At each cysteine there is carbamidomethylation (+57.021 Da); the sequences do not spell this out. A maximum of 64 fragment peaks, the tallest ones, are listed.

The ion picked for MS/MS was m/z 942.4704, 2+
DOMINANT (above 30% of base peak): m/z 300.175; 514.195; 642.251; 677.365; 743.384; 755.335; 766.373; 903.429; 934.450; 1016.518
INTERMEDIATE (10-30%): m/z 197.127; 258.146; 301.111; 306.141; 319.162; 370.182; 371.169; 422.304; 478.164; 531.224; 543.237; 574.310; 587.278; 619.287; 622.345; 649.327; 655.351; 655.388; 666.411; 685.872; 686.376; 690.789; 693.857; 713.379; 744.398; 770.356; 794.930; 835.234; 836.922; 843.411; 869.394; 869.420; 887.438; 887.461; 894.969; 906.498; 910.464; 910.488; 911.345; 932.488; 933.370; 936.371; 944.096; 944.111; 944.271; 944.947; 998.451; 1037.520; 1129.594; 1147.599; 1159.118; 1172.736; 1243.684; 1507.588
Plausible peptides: {"[Gln->pyro-Glu]-QTWDQLLLHYQQEAK": "near certain, 99%"}
Modifications: cyclisation to pyroglutamate on the N-terminus
Precursor error: +2.6 ppm
Matched intensity: 38%
Bond coverage: 8 of 14
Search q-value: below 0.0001
Protein match: Kinetochore-associated protein DSN1 homolog (DSN1, Q9H410)
Order not shown by the fragments: Q1-W3, Y10-A14
Marked peaks: 371.17 = a3 | 514.20 = b4 | 642.25 = b5 | 677.37 = y11-NH3++ | 685.87 = y11++ | 686.38 = y11++ M+1 | 743.38 = y12++ | 755.34 = b6 | 766.37 = y6 | 869.42 = b14++ | 903.43 = y7 | 1016.52 = y8 | 1129.59 = y9

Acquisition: This one is from Homo sapiens. The sample was digested using trypsin. For these measurements the instrument was autoflex.